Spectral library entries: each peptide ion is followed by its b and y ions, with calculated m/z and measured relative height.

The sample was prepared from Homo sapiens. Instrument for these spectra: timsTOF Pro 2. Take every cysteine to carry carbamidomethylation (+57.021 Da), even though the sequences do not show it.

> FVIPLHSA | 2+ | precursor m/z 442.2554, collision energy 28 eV
247.144	70.1% b2+
314.146	87.5% y3+
427.230	100.0% y4+
524.283	89.4% y5+
637.367	39.6% y6+
736.435	75.8% y7+

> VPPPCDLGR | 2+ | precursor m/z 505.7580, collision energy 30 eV
345.224	68.9% y3+
551.265	49.4% b5+
620.282	23.4% y5+
717.335	39.5% y6+
814.388	100.0% y7+
836.397	24.9% b8+

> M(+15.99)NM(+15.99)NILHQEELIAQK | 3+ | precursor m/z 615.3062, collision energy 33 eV
262.086	40.3% b2+
346.208	99.5% y3+
409.121	34.7% b3+
443.699	73.8% b7++
459.293	41.7% y4+
479.764	58.3% y8++
507.728	44.3% b8++
523.164	77.6% b4+
548.293	46.5% y9++
572.250	49.3% b9++
572.377	30.7% y5+
604.835	60.4% y10++
636.248	23.1% b5+
636.771	38.2% b10++
661.377	46.2% y11++
693.313	56.2% b11++
701.419	67.0% y6+
718.399	87.3% y12++
749.332	24.8% b6+
749.855	13.9% b12++
785.374	28.3% b13++
791.917	100.0% y13++
830.462	96.7% y7+
848.938	68.4% y14++
886.391	45.0% b7+
958.520	26.7% y8+
1095.579	19.3% y9+
1208.663	21.5% y10+
1272.535	25.5% b10+
1321.747	21.7% y11+
1385.619	16.0% b11+

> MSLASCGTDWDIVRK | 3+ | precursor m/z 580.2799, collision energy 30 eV
219.080	39.8% b2+
408.740	37.5% y6++
515.366	42.1% y4+
545.288	67.0% y9++
625.303	100.0% y10++
630.393	3.8% y5+
668.819	60.5% y11++
704.338	60.5% y12++
760.880	39.5% y13++
804.396	64.7% y14++
816.473	8.8% y6+
923.360	38.3% b9+
931.500	35.6% y7+
1032.547	53.7% y8+
1089.569	31.8% y9+

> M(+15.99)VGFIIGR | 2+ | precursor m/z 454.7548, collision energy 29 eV
232.140	20.1% y2+
247.111	28.7% b2+
304.133	24.4% b3+
345.224	53.0% y3+
451.201	23.6% b4+
458.309	20.7% y4+
605.377	46.5% y5+
662.398	100.0% y6+
761.467	22.0% y7+

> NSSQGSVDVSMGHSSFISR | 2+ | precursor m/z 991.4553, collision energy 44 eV
561.226	57.6% b6+
775.322	64.6% b8+
874.390	100.0% b9+
890.448	63.9% y8+
1108.520	54.2% y10+
1322.616	24.3% y12+

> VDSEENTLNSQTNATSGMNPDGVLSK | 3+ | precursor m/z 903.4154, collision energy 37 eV
215.103	42.6% b2+
234.145	3.9% y2+
347.229	34.5% y3+
603.295	33.0% y12++
674.263	21.1% b6+
695.835	42.6% y14++
715.398	56.2% y7+
746.359	46.4% y15++
775.310	41.7% b7+
829.441	22.3% y8+
888.395	55.1% b8+
910.926	100.0% y18++
960.482	20.8% y9+
967.468	33.0% y19++
1002.437	31.8% b9+
1017.503	22.6% y10+
1104.535	29.5% y11+
1205.583	54.4% y12+

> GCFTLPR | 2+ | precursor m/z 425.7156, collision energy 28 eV
218.059	52.1% b2+
272.172	94.8% y2+
365.128	76.3% b3+
385.256	76.7% y3+
486.303	100.0% y4+
633.372	72.4% y5+

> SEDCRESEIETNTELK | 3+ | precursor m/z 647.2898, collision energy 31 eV
490.287	63.6% y4+
497.183	52.5% b8++
553.725	68.7% b9++
604.330	46.2% y5+
705.378	36.9% y6+
777.283	85.2% b6+
804.880	80.9% y13++
834.420	100.0% y7+
862.394	100.0% y14++
947.504	46.6% y8+
993.358	45.3% b8+
1106.442	41.9% b9+

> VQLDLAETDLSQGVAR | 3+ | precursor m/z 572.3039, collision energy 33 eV
341.218	21.6% b3+
345.224	35.7% y3+
402.246	68.3% y4+
456.245	4.7% b4+
530.305	59.9% y5+
569.329	14.1% b5+
617.337	100.0% y6+
640.366	17.3% b6+
730.421	50.5% y7+
769.409	8.7% b7+
845.448	30.9% y8+
946.495	20.0% y9+
985.484	12.8% b9+
1075.538	14.8% y10+

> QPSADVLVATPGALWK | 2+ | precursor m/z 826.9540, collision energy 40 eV
333.192	92.3% y2+
499.215	35.5% b5+
671.388	100.0% y6+
942.541	37.7% y9+
1055.625	51.9% y10+

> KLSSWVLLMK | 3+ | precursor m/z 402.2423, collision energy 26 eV
278.153	49.9% y2+
301.668	74.7% b5++
329.218	44.0% b3+
391.237	42.9% y3+
395.238	33.7% y6++
416.250	29.0% b4+
504.321	100.0% y4+
602.330	66.3% b5+
603.390	32.0% y5+
701.398	48.2% b6+

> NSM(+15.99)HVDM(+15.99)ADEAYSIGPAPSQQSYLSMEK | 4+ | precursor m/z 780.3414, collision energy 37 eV
385.691	81.2% y6++
407.196	26.8% y3+
494.228	29.7% y4+
517.189	51.8% b9++
557.266	51.8% y9++
581.711	45.3% b10++
607.312	27.9% y5+
617.229	52.2% b11++
649.308	100.0% y11++
684.827	39.5% y12++
700.272	38.0% b6+
733.353	49.6% y13++
742.277	59.4% b13++
761.864	73.2% y14++
770.375	39.5% y6+
827.330	44.6% b15++
847.307	29.0% b7+
857.407	26.1% y7+
861.922	59.8% y16++
918.344	52.9% b8+
985.466	34.8% y8+
1200.557	40.9% y10+
1233.451	13.0% b11+
1297.609	54.3% y11+
1522.721	34.4% y14+